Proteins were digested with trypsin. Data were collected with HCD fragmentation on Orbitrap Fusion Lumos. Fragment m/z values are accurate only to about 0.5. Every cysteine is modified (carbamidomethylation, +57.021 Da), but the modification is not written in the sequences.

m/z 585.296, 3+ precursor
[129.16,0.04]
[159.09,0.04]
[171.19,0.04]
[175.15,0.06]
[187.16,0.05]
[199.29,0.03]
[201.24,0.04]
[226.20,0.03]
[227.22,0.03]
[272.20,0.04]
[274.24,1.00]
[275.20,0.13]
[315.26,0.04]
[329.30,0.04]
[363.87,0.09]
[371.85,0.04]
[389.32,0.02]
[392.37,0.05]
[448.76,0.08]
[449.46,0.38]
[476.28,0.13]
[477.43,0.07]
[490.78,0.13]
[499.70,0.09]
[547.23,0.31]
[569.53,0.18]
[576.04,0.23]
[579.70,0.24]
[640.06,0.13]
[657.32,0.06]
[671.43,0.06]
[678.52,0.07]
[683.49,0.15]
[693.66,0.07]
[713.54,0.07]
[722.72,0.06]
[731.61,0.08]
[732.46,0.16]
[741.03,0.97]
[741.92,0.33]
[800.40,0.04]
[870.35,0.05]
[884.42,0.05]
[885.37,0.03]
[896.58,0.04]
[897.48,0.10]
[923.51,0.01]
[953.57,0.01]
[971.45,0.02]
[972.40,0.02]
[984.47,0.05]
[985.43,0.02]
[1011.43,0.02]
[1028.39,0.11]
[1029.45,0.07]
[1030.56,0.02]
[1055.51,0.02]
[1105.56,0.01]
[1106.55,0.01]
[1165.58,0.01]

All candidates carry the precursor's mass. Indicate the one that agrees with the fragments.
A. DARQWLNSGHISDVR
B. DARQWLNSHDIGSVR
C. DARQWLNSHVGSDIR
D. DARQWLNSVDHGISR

Option A, DARQWLNSGHISDVR. Series b and y, matched ions: 18 for A, 11 for B, 11 for C and 10 for D.

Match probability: 0.99
Annotated peaks:
y1	175.15
b2	187.16
y2	274.24
a3	315.26
y6(2+)	363.87
y3	389.32
y7(2+)	392.37
y4	476.28
y14(3+)	547.23
prec-H2O(3+)	579.70
b11(2+)	640.06
b5	657.32
b12(2+)	683.49
b13(2+)	741.03
y8	870.35
b7	884.42
b7 isotope	885.37
b8	971.45
b8 isotope	972.40
y9	984.47
y9 isotope	985.43
b9	1028.39
b9 isotope	1029.45
b10	1165.58